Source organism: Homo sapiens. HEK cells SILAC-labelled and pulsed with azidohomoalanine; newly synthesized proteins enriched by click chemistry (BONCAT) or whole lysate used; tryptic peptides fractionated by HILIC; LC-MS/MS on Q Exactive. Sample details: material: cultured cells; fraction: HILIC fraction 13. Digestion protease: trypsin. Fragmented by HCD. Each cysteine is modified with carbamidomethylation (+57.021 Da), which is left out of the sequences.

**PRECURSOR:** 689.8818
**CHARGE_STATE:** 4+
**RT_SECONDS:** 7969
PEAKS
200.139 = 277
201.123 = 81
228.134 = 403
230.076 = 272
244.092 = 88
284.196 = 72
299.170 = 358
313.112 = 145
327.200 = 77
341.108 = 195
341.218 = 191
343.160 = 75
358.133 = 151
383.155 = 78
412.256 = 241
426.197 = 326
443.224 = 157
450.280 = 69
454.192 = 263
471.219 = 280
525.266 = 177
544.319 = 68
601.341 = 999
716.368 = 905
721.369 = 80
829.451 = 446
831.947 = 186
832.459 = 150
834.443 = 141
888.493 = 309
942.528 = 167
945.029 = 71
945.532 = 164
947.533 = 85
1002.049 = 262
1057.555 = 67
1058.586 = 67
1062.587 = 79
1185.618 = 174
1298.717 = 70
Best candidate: GADNLVAINLIVQHIQDILN[+0.9840]GGPSKR
Assignment confidence: confident
PTMs: deamidation on N20
Protein match: Uridine-cytidine kinase 2 (UCK2, Q9BZX2)
Protein positions: 211-236
Residues whose order the peaks leave open: G1-D3, V6-A7, V12-H14, G22-R26
Labelled peaks:
- 200.14: internal NL-CO
- 228.13: internal NL
- 230.08: internal DN
- 244.09: b3
- 284.20: internal LVA
- 299.17: internal AIN
- 327.20: internal NLV
- 341.11: b4-NH3
- 341.22: internal INL
- 343.16: internal DNL
- 358.13: b4
- 412.26: internal AINL
- 443.22: a5
- 454.19: b5-NH3
- 471.22: b5
- 544.32: y5
- 601.34: y6
- 716.37: y7
- 829.45: y8
- 831.95: y15^2
- 888.49: y16^2
- 942.53: y9
- 945.03: y17^2
- 1002.05: y18^2
- 1057.56: y10
- 1058.59: y19^2
- 1185.62: y11
- 1298.72: y12